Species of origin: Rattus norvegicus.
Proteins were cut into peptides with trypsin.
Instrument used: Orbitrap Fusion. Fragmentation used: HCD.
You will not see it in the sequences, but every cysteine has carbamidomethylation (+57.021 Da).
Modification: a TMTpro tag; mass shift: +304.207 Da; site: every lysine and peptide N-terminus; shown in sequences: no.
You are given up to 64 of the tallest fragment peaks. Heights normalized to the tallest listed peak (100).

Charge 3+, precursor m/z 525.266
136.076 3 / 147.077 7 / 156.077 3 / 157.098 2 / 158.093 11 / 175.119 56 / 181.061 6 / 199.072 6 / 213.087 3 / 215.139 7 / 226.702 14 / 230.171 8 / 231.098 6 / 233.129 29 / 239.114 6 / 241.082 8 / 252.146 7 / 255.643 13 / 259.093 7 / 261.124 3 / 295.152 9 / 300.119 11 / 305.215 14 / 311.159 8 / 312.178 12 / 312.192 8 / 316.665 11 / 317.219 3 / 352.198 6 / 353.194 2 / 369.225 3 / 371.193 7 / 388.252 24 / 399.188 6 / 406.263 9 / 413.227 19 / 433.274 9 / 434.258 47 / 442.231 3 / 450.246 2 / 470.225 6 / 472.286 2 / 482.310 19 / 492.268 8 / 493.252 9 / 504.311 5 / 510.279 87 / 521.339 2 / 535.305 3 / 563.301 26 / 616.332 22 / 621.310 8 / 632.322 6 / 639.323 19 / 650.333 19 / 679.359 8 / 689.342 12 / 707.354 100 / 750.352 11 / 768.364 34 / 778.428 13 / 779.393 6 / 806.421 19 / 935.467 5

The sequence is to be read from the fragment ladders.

The 3+ precursor at m/z 525.266 corresponds to a neutral mass of 1572.776 Da.

We read the y series from the C-terminus, starting from water plus a proton (19.018):
y1 175.119: +156.101 = R
y2 312.178: +137.059 = H
y3 413.227: +101.049 = T
y4 510.279: +97.052 = P
y5 639.323: +129.044 = E
y6 768.364: +129.041 = E
The last y ion falls 805.42 short of MH+, which corresponds to a gap, left open

b ladder as read from the N-terminus, with a proton (1.007) as the base:
b1 434.258: +433.251 = E with the terminal +304.21
b2 563.301: +129.043 = E
b3 650.333: +87.032 = S
b4 707.354: +57.021 = G
b5 806.421: +99.067 = V
b6 935.467: +129.046 = E

We match the spectrum to EESGVEEPTHR, calculated mass 1572.770 Da.

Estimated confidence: very strong, 99%
Assigned peaks: {"157.098": "internal-GV", "158.093": "y1-NH3", "175.119": "y1", "231.098": "internal-EE-CO", "239.114": "internal-TH", "241.082": "internal-EE-H2O", "255.643": "y4²⁺", "259.093": "internal-EE", "295.152": "y2-NH3", "305.215": "tag ion", "311.159": "y5-H2O²⁺", "312.178": "y2", "406.263": "a1", "413.227": "y3", "434.258": "b1", "492.268": "y4-H2O", "493.252": "y4-NH3", "510.279": "y4", "535.305": "a2", "563.301": "b2", "621.310": "y5-H2O", "632.322": "b3-H2O", "639.323": "y5", "650.333": "b3", "679.359": "a4", "689.342": "b4-H2O", "707.354": "b4", "750.352": "y6-H2O", "768.364": "y6", "778.428": "a5", "806.421": "b5", "935.467": "b6"}